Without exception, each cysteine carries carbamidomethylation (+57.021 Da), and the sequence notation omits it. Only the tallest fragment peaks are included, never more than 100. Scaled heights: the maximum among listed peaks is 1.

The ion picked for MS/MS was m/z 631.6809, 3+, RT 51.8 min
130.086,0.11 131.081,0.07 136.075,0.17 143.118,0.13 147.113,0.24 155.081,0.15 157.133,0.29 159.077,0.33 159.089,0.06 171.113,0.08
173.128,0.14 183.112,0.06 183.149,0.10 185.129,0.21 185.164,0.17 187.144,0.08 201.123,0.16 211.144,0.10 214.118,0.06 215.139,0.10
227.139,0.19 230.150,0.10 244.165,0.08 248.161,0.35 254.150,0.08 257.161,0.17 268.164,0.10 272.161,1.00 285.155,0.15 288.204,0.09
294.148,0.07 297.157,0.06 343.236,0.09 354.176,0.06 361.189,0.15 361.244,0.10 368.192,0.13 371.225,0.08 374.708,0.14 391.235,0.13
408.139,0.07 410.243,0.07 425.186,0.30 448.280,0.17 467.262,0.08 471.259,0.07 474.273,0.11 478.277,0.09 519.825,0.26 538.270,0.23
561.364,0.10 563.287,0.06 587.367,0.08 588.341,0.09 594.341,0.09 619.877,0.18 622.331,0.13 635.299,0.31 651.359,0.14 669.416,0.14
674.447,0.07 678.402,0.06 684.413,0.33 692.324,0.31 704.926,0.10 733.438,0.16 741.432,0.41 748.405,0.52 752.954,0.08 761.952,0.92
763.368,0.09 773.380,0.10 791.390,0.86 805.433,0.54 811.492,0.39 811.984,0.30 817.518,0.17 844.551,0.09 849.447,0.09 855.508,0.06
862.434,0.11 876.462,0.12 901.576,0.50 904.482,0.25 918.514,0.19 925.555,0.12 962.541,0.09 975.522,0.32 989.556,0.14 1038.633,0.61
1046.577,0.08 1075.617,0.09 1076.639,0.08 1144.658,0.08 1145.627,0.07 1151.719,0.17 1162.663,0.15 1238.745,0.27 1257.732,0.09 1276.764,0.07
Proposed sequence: GVKYDEVIAIGPLIMM[+15.9949]K [95%]; else GVKYDEVIAIGPLIM[+15.9949]MK [5%]
The peaks do not settle the modification site.
Formula: C86H145N19O24S2 | Bond coverage: 12 of 16 | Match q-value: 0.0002 | From protein: Oxidoreductase NAD-binding domain protein (ANACAC_02626, B0MGB6) | Stretches of unproven order: G1-D5
Fragment annotation (first sequence): 130.086 is y(1)-NH3+; 136.075 is immonium Y; 147.113 is y(1)+; 230.150 is y(2)-CH4SO+; 268.164 is b(3)-NH3+; 294.148 is y(2)+; 361.189 is y(3)-CH4SO+; 374.708 is y(6)++; 391.235 is int VKY; 408.139 is int YDE; 425.186 is y(3)+; 474.273 is y(4)-CH4SO+; 538.270 is y(4)+; 563.287 is b(5)+; 651.359 is y(5)+; 684.413 is y(6)-CH4SO+; 692.324 is b(6)+; 741.432 is y(7)-CH4SO+; 748.405 is y(6)+; 773.380 is b(7)-H2O+; 791.390 is b(7)+; 805.433 is y(7)+; 904.482 is b(8)+; 918.514 is y(8)+; 925.555 is y(9)-CH4SO+; 975.522 is b(9)+; 989.556 is y(9)+; 1145.627 is b(11)+
Probably mixed in: TGLVGGAVSIHGGIILSITK, 3+, precursor 631.71. Ions: 159.077 is b(2)+; 248.161 is y(2)+; 272.161 is b(3)+; 361.244 is y(3)+; 448.280 is y(4)+; 561.364 is y(5)+; 674.447 is y(6)+; 844.551 is y(8)+; 901.576 is y(9)+; 1038.633 is y(10)+; 1151.719 is y(11)+; 1238.745 is y(12)+

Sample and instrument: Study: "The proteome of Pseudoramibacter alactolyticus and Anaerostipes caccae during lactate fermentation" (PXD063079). The study's record names Anaerostipes caccae and Pseudoramibacter alactolyticus. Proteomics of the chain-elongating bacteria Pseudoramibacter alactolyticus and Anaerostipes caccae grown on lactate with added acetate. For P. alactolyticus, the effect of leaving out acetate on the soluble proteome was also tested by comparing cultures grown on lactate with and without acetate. Sample conditions: material: cells; time: mid-exponential phase. Proteolytic enzyme: trypsin. Measured on Q Exactive (HCD).